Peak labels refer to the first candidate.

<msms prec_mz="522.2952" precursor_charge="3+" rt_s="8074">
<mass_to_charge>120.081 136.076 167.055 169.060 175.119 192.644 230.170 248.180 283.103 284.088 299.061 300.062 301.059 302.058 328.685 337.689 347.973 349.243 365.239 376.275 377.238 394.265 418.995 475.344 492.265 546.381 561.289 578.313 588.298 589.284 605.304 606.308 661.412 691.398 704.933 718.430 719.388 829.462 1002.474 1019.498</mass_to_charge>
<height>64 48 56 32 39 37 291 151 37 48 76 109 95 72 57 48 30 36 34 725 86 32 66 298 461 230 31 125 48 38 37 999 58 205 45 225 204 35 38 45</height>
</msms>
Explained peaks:
- immonium F, 120.081
- intact tag, 230.170
- a1, 349.243
- y1, 376.275
- b1, 377.238
- y2, 475.344
- b2, 492.265
- y3, 546.381
- a3, 578.313
- b3-H2O, 588.298
- b3-NH3, 589.284
- b3, 606.308
- y4, 661.412
- a4, 691.398
- y5, 718.430
- b4, 719.388
- y6-NH3, 829.462
- b7-NH3, 1002.474
- b7, 1019.498
Call: (+229.16)-FDNIQGDAVK(+229.16) (prob. 0.99)
Modifications: a TMT 6/10/11-plex tag on the N-terminus and a TMT 6/10/11-plex tag on K10 | Share of listed intensity explained: 78% | Bond coverage: 9 of 9 | Organism: Homo sapiens

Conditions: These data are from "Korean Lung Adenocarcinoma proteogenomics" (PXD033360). The specimen is from Homo sapiens. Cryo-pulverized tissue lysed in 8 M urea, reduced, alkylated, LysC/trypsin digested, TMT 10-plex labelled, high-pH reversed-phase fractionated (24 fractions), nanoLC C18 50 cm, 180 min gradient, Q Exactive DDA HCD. The sample: material: lung tissue; clinical group: never-smoker lung adenocarcinoma without EGFR or ALK alteration; extract: tryptic peptides, high-pH reversed-phase fraction, global proteome; fraction: 16. Protein cleavage by trypsin. Spectra were recorded on Q Exactive using HCD fragmentation.